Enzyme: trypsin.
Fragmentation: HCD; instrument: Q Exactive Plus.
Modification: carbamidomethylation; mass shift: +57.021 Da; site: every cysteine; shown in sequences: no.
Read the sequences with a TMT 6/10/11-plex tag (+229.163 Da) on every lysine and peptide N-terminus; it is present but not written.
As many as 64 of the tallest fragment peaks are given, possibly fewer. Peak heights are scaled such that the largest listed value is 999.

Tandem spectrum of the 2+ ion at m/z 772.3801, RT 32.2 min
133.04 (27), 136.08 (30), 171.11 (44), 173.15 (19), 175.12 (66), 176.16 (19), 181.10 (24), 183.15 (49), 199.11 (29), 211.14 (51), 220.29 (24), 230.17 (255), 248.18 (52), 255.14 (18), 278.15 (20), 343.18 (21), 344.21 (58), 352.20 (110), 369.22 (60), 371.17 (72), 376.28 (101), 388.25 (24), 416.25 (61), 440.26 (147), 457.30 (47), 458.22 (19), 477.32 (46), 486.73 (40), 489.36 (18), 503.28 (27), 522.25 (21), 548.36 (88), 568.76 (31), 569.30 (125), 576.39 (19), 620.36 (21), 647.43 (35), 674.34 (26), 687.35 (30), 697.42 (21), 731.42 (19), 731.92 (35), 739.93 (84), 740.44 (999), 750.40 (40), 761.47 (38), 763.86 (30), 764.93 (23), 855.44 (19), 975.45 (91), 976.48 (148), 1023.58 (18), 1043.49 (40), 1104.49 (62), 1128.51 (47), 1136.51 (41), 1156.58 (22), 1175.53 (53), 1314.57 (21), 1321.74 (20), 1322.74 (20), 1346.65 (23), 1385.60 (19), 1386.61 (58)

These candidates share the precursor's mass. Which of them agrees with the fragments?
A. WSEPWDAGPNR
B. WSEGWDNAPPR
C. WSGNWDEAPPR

(C)
The b and y ion matches total 4 for A, 8 for B and 11 for C.

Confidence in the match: very strong
Fragment ions: cleaved tag (230.17), y4 (440.26), y5 (569.30), y3-NH3 (352.20), b6 (975.45), y1 (175.12), b7 (1104.49), b1 (416.25), y3 (369.22), b8 (1175.53), y10 (1128.51), parent-NH3++ (763.86), b2 (503.28), b4 (674.34), a1 (388.25), y2-NH3 (255.14)